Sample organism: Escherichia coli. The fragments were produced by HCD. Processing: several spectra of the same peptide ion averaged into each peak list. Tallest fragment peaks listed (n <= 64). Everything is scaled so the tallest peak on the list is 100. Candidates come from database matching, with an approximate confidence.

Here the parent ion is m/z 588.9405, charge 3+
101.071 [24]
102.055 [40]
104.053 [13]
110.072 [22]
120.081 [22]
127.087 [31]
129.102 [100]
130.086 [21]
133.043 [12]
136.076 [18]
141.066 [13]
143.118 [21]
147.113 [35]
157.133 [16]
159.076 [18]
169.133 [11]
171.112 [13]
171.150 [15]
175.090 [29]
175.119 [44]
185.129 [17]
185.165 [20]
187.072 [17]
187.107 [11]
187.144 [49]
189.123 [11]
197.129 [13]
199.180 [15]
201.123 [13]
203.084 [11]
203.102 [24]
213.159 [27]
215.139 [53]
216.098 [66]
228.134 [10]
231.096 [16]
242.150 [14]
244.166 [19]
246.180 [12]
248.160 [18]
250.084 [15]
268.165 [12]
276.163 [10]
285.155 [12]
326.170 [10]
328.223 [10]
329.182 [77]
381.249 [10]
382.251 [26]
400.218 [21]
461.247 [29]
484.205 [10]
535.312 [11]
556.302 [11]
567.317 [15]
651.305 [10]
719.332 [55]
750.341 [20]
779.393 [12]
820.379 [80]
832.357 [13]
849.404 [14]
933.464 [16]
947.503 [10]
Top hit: AMQDSGLEITEENATR
How sure: 90%
Close rivals: nothing close
PTMs: none; Matched intensity: 24%; Protein match: 3-oxoacyl-[acyl-carrier-protein] synthase 2 (fabF, P0AAI5); Location: 85-100; Residues the ladder does not order: A1-M2, Q3-E8, N13-T15
Annotation:
101.071,imm. Q
102.055,imm. E
104.053,imm. M
175.090,a2
175.119,y1
203.084,b2
461.247,y4
719.332,y6
820.379,y7
832.357,b8
933.464,y8